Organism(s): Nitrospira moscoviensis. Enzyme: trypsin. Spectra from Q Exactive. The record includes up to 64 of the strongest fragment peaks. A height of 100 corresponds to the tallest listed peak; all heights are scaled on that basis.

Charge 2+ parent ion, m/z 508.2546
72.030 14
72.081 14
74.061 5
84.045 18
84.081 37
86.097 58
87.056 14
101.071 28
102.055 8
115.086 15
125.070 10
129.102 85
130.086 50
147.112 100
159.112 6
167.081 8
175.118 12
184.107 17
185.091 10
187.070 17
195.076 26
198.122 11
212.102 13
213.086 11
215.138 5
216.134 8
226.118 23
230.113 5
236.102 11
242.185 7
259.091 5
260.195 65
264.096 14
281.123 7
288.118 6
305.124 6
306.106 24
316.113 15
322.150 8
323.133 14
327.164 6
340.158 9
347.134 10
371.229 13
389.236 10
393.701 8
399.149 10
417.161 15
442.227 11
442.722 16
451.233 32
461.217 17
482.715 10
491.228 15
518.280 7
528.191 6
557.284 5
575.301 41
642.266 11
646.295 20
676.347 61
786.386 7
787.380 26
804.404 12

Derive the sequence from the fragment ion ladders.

The 2+ precursor ion, m/z 508.2546, has neutral mass 1014.495 Da.

The y ions, taken from the C-terminus, build up from water plus a proton (19.018):
y1 147.112: +128.094 = K
y2 260.195: +113.083 = L/I
y3 389.236: +129.041 = E
y4 518.280: +129.044 = E
y5 575.301: +57.021 = G
y6 676.347: +101.046 = T
y7 804.404: +128.057 = Q
Last y ion to whole peptide (MH+): 211.10 = perhaps N + P (order unknown)

b fragments, read from the N-terminus, starting with one proton (1.007):
b2 212.102: +211.095 = perhaps N + P (order unknown)
b3 340.158: +128.056 = Q

Sequence with mass gaps: [gap 211.095]QTGEELK. L stands for leucine or isoleucine, which have the same mass.

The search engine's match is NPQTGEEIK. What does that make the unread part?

NP weighs 211.096, for the gap of 211.095.
Total: 1014.498 Da calculated, 1014.495 Da from the precursor.

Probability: 99%
What each peak is: 74.061 is T immonium, 84.045 is E-H2O immonium, 84.081 is K-NH3 immonium, 86.097 is L/I immonium, 87.056 is a1, 101.071 is Q immonium, 102.055 is E immonium, 129.102 is y1-H2O, 130.086 is y1-NH3, 147.112 is y1, 184.107 is a2, 187.070 is int. GE, 195.076 is b2-NH3, 198.122 is int. PQ-CO, 212.102 is b2, 226.118 is int. PQ, 230.113 is int. QT, 242.185 is y2-H2O, 259.091 is int. EE, 260.195 is y2, 288.118 is int. TGE, 316.113 is int. GEE, 322.150 is b3-H2O, 323.133 is b3-NH3, 327.164 is int. PQT, 340.158 is b3, 371.229 is y3-H2O, 389.236 is y3, 393.701 is y7-H2O++, 417.161 is int. TGEE, 442.227 is y8-H2O++, 442.722 is y8-NH3++, 451.233 is y8++, 518.280 is y4, 575.301 is y5, 642.266 is int. PQTGEE, 676.347 is y6, 787.380 is y7-NH3, 804.404 is y7